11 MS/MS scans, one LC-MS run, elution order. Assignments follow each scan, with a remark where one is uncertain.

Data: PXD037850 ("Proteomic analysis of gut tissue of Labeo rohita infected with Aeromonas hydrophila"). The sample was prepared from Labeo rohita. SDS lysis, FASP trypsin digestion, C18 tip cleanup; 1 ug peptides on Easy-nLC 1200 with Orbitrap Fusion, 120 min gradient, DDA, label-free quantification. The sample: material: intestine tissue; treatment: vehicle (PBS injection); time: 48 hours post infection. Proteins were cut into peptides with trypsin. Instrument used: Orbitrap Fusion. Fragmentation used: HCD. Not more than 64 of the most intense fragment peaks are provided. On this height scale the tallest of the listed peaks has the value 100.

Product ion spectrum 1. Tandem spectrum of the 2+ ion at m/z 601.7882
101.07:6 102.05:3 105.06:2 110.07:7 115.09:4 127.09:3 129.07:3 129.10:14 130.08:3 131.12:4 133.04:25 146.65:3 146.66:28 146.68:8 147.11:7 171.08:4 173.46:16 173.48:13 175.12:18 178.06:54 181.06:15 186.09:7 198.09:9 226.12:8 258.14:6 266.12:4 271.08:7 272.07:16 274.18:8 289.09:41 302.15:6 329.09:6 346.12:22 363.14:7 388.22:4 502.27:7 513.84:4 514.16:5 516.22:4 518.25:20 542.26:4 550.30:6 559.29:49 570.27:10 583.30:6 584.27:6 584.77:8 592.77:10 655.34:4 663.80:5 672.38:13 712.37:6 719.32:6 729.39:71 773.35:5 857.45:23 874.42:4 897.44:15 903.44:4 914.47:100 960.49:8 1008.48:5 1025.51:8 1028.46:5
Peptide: C[+57.0215]QGQGLGNNVR (secure)
Interpreted peaks: y9 at 914.47; y7 at 729.39; y5 at 559.29; b2 at 289.09; a1 at 133.04; y8 at 857.45; b3 at 346.12; y1 at 175.12; b2-NH3 at 272.07; y9-NH3 at 897.44; y6 at 672.38; p-H2O++ at 592.77; y2 at 274.18; y10-NH3 at 1025.51; int(QG) at 186.09; b2-H2O at 271.08; y4 at 502.27; imm(Q) at 101.07; b3-NH3 at 329.09; y5-NH3 at 542.26

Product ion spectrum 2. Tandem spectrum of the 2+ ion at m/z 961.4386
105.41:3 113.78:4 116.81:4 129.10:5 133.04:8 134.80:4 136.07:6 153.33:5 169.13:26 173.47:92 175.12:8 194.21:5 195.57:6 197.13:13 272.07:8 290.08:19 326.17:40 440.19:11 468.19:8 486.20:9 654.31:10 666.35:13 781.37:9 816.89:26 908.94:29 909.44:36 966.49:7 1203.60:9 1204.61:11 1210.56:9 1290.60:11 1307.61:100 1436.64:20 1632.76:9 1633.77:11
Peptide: EC[+57.0215]PVEPNDTVDTLYNR (probable)
Interpreted peaks: y11 at 1307.61; int(PVE) at 326.17; int(PV-CO) at 169.13; y14++ at 816.89; y12 at 1436.64; b2 at 290.08; y5 at 666.35; int(PV) at 197.13; y14 13C at 1633.77; y11++ at 654.31; y10 at 1210.56; b4 at 486.20; y6 at 781.37; y14 at 1632.76; b2-H2O at 272.07; imm(C(cam)) at 133.04; y1 at 175.12; b4-H2O at 468.19; imm(Y) at 136.07

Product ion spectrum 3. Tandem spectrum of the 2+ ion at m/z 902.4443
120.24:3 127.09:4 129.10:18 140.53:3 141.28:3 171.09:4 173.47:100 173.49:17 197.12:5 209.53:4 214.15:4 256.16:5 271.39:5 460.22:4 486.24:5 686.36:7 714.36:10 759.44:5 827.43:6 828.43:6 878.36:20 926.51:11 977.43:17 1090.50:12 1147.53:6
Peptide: KLEDDILVMEDQNNK (uncertain)
Interpreted peaks: y7 at 878.36; y1-H2O at 129.10; y8 at 977.43; b8 at 926.51; b6 at 714.36

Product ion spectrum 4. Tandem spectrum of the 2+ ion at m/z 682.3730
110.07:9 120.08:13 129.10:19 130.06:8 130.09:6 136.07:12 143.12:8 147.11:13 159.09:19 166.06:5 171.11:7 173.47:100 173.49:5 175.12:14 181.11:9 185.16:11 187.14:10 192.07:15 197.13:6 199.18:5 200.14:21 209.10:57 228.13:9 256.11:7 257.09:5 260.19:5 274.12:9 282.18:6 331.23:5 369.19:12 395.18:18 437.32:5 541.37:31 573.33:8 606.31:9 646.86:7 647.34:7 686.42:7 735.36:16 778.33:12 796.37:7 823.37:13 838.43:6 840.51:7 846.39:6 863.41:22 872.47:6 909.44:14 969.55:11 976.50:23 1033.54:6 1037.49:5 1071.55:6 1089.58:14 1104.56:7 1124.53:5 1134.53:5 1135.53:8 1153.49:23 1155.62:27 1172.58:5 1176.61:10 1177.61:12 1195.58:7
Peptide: AHWEEAVPLALK (secure)
Interpreted peaks: b2 at 209.10; y5 at 541.37; y10 at 1155.62; y1-H2O at 129.10; imm(W) at 159.09; b3 at 395.18; b7 at 823.37; y1 at 147.11; y9 at 969.55; imm(H) at 110.07; a2 at 181.11; y11++ at 646.86; y8 at 840.51; int(PLA) at 282.18; y1-NH3 at 130.09; y2 at 260.19; y3 at 331.23
Further peaks fit a co-eluting peptide: WSLLQEQTTTR (2+), giving y1 at 175.12; b2 at 274.12; y5 at 606.31; y6 at 735.36; y7 at 863.41; y8 at 976.50; y9 at 1089.58; y10 at 1176.61

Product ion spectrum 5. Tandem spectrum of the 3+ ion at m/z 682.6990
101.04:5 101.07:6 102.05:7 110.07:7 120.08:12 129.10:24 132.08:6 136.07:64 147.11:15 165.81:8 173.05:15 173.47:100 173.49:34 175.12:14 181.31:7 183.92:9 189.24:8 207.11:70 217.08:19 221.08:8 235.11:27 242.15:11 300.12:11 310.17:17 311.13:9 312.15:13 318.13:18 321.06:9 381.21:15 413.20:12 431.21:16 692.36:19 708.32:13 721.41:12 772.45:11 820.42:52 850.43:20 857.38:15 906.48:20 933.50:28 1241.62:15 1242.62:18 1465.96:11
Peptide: AYIDTIKDYELQLVAYK (probable)
Interpreted peaks: a2 at 207.11; imm(Y) at 136.07; b2 at 235.11; y1-H2O at 129.10; y15++ at 906.48; y10 13C at 1242.62; y2 at 310.17; y3 at 381.21; y1 at 147.11; y10 at 1241.62; y6 at 721.41; imm(E) at 102.05; imm(Q) at 101.07

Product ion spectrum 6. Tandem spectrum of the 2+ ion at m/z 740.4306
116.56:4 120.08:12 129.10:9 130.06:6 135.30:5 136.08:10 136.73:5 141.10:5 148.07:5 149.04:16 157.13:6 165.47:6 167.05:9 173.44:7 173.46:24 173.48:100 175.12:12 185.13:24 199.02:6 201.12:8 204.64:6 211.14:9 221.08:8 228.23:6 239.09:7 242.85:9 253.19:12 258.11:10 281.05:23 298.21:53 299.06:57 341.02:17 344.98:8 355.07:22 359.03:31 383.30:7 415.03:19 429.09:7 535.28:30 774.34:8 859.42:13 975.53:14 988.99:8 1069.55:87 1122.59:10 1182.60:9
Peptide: IALLPLLQAEQDR (probable)
Interpreted peaks: y9 at 1069.55; b3 at 298.21; y9++ at 535.28; b2 at 185.13; y7 at 859.42; y1 at 175.12; a2 at 157.13

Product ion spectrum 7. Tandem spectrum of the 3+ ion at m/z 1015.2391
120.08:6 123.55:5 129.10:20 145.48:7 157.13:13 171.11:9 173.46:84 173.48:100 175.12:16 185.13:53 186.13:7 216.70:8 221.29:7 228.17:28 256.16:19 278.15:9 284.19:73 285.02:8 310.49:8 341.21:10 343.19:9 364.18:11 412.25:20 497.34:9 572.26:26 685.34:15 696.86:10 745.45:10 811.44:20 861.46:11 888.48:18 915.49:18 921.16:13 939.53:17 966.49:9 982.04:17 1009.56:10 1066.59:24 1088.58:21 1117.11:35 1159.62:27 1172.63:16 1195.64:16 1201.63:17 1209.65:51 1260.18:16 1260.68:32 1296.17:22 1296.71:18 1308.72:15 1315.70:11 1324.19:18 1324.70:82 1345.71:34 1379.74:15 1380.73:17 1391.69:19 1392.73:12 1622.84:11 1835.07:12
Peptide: IAVLGATGQTGLQLVNQALQQGHSVTAIVR (probable)
Interpreted peaks: b3 at 284.19; b2 at 185.13; y23++ at 1209.65; y21++ at 1117.11; y24++ 13C at 1260.68; y20++ at 1066.59; int(GLQL) at 412.25; y15++ at 811.44; y26++ at 1324.19; y27++ at 1380.73; y9 at 939.53; y24++ at 1260.18; y22-NH3++ at 1172.63; y1 at 175.12; y11 at 1195.64; y12 at 1308.72; y13 at 1379.74; a2 at 157.13; y26-NH3++ at 1315.70; int(QLV) at 341.21; y7 at 745.45; p-NH3+++ at 1009.56; int(LGAT) at 343.19

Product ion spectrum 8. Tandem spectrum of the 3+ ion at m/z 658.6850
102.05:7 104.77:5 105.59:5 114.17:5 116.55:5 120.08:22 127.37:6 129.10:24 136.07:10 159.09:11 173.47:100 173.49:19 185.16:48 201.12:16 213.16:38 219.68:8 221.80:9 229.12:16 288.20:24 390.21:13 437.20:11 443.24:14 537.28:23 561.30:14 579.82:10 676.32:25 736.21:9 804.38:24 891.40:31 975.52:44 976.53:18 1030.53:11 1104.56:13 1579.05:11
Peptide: LTDIIVSEVLSGADGTDIR (probable)
Interpreted peaks: y9 at 891.40; y6 at 676.32; y2 at 288.20; y8 at 804.38; b4 at 443.24; y5 at 561.30; y9-H2O++ at 437.20; imm(E) at 102.05

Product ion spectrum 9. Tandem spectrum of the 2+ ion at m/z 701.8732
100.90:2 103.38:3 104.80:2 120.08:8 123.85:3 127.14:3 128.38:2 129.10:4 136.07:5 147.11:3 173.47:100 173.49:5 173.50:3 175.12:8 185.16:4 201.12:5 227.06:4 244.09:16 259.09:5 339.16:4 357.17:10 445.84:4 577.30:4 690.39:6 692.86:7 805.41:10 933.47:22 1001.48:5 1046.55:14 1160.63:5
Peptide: QDIIQDLATMVR (secure)
Interpreted peaks: y8 at 933.47; b2 at 244.09; y9 at 1046.55; y7 at 805.41; b3 at 357.17; y1 at 175.12; p-H2O++ at 692.86; y6 at 690.39; b2-NH3 at 227.06; y5 at 577.30; b3-H2O at 339.16

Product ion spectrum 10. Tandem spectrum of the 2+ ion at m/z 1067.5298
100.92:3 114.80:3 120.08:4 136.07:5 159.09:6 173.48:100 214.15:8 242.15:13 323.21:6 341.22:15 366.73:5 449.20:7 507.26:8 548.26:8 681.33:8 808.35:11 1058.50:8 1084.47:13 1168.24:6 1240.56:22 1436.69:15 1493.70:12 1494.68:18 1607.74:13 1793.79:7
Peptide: QIVWNGPVGVFEWDNFAR (probable)
Interpreted peaks: y10 at 1240.56; y12 at 1436.69; b3 at 341.22; y14 at 1607.74; y8 at 1084.47; b2 at 242.15; y13 at 1493.70; a2 at 214.15; b6-NH3 at 681.33; p-H2O++ at 1058.50; y4 at 507.26; imm(W) at 159.09; b3-H2O at 323.21; imm(F) at 120.08

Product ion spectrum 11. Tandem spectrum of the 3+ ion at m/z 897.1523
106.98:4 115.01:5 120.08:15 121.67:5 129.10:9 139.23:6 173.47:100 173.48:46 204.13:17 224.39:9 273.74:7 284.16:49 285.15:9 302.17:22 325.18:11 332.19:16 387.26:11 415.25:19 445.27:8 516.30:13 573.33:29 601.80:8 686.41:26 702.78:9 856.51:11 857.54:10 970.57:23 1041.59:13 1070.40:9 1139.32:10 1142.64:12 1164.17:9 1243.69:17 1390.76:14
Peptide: STLITDGSSPINLFTTANGLLGALQGK (secure)
Interpreted peaks: b3-H2O at 284.16; y6 at 573.33; y7 at 686.41; y10 at 970.57; b3 at 302.17; b4 at 415.25; y13 at 1243.69; y2 at 204.13; y3 at 332.19; imm(F) at 120.08; y14 at 1390.76; b5 at 516.30; y11 at 1041.59; y12 at 1142.64; y9 at 856.51; a4 at 387.26; int(PIN) at 325.18; int(NGL) at 285.15; y1-H2O at 129.10; y4 at 445.27